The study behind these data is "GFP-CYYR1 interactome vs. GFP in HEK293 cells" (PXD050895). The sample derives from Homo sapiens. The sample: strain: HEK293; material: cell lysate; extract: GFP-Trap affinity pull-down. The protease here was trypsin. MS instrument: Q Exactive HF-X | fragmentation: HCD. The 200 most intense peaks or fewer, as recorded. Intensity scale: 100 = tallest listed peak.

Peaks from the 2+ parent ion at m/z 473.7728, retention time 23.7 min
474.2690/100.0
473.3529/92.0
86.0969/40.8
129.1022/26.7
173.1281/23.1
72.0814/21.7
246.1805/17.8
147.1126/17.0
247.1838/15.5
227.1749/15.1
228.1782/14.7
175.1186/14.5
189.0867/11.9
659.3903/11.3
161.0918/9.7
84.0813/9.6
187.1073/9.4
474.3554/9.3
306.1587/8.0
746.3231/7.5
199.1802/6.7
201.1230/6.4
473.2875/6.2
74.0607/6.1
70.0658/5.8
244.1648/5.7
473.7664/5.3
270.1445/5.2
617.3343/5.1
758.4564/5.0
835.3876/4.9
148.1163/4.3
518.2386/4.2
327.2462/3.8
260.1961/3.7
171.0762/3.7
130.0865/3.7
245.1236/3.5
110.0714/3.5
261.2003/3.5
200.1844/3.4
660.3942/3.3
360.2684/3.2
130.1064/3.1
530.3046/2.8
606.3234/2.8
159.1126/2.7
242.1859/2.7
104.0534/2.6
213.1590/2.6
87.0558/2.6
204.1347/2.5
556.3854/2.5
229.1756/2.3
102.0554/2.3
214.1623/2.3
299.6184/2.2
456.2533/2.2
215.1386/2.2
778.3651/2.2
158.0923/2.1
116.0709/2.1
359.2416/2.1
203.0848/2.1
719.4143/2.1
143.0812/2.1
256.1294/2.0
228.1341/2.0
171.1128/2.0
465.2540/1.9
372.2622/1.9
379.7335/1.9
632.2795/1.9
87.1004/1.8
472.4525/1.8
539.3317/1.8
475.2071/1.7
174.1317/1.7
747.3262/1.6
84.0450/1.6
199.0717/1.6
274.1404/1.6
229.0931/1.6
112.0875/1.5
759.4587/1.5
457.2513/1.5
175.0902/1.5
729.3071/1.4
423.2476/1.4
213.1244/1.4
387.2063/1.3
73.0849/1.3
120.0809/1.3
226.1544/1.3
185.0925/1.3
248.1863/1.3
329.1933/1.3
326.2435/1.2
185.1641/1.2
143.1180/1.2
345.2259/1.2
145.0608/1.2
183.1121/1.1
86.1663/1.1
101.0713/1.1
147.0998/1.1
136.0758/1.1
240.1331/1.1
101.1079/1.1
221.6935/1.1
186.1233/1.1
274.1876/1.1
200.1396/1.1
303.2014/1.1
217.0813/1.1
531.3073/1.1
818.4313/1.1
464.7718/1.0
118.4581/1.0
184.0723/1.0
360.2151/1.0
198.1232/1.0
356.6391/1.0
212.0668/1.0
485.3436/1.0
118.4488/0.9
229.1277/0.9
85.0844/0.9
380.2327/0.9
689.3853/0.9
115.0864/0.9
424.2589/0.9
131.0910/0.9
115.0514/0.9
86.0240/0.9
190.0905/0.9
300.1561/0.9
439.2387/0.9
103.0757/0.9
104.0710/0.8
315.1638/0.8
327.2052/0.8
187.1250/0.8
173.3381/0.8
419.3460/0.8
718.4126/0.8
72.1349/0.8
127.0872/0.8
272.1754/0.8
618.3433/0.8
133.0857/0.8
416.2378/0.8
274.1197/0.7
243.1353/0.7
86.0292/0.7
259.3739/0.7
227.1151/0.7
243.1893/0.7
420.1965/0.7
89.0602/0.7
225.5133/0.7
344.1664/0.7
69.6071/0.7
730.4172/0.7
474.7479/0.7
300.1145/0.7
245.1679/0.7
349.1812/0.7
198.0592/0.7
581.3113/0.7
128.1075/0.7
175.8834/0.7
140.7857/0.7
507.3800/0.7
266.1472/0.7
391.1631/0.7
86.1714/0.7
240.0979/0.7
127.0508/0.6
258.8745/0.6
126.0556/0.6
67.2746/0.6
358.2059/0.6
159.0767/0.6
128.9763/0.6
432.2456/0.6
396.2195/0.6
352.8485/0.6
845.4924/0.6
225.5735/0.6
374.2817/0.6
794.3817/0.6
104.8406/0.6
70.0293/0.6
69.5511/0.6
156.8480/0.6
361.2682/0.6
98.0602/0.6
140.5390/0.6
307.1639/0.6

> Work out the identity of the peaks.
y1	147.1126
y2	244.1648
y3	372.2622
y4	485.3436
y5	556.3854
y6	659.3903
y7	758.4564
y7++	379.7335
y8	845.4924
y8++	423.2476
b2	189.0867
b4	391.1631
y1-H2O	129.1022
y1-NH3	130.0865
y2-H2O	226.1544
b2-H2O	171.0762
b3-H2O	270.1445
a1	74.0607
a2	161.0918
parent-H2O++	464.7718
parent-NH3++	465.2540
internal VCA	274.1197
internal VCAL	387.2063
P immonium	70.0658
V immonium	72.0814
K-NH3 immonium	84.0813
L/I immonium	86.0969
K immonium	101.1079
V immonium isotope	73.0849
K-NH3 immonium isotope	85.0844
y1-H2O isotope	130.1064
y1-NH3 isotope	131.0910
y1 isotope	148.1163
b2 isotope	190.0905
y2 isotope	245.1679
y7++ isotope	380.2327
y6 isotope	660.3942
y7 isotope	759.4587

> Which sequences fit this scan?
TSVCALKPK [confident]
Apparently also in the isolation window: ESLSGQAVR (2+), giving y1 175.1186, b2 217.0813, y2 274.1876, y3 345.2259, y5 530.3046, y6 617.3343, y7 730.4172